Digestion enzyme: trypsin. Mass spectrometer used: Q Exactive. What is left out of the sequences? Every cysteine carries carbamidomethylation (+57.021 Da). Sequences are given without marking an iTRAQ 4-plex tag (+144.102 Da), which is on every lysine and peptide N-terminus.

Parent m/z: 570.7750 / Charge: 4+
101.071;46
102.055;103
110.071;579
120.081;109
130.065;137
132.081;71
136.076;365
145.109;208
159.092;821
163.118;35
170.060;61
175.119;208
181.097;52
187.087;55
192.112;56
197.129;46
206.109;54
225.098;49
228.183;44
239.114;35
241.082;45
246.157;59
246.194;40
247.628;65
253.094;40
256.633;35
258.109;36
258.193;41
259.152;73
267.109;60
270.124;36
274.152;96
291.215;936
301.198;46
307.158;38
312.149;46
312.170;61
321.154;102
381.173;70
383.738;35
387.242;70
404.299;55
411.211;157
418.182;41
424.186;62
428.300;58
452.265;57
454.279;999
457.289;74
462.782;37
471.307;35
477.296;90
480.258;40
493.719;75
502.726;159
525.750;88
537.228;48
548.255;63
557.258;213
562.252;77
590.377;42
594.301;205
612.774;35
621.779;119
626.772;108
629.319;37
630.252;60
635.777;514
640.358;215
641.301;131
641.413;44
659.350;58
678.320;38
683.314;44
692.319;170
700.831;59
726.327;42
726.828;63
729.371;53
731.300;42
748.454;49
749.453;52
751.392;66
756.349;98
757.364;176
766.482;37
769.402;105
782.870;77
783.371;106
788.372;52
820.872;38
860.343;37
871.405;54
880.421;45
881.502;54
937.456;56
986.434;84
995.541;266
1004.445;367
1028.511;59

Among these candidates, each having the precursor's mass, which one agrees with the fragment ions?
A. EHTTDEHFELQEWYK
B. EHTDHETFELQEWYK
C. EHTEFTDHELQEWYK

C, i.e. EHTEFTDHELQEWYK. How many b and y ions does each candidate match? 15 for A, 14 for B and 19 for C.

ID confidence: almost certain
What each peak is:
m/z 101.071: immonium Q
m/z 102.055: immonium E
m/z 110.071: immonium H
m/z 120.081: immonium F
m/z 136.076: immonium Y
m/z 145.109: intact tag
m/z 159.092: immonium W
m/z 206.109: b2++
m/z 225.098: int DH-CO
m/z 239.114: int HT
m/z 246.157: a1
m/z 247.628: b3-H2O++
m/z 253.094: int DH
m/z 256.633: b3++
m/z 258.109: int QE
m/z 267.109: int HE
m/z 274.152: b1
m/z 291.215: y1
m/z 312.149: b4-H2O++
m/z 312.170: y3-NH3++
m/z 321.154: b4++
m/z 381.173: b8+++
m/z 411.211: b2
m/z 424.186: b9+++
m/z 454.279: y2
m/z 493.719: b7-H2O++
m/z 502.726: b7++
m/z 562.252: b8-H2O++
m/z 626.772: b9-H2O++
m/z 635.777: b9++
m/z 640.358: y3
m/z 641.301: b4
m/z 683.314: b10-H2O++
m/z 692.319: b10++
m/z 751.392: y4-H2O
m/z 756.349: b11++
m/z 769.402: y4
m/z 788.372: b5
m/z 820.872: b12++
m/z 871.405: b6-H2O
m/z 986.434: b7-H2O
m/z 1004.445: b7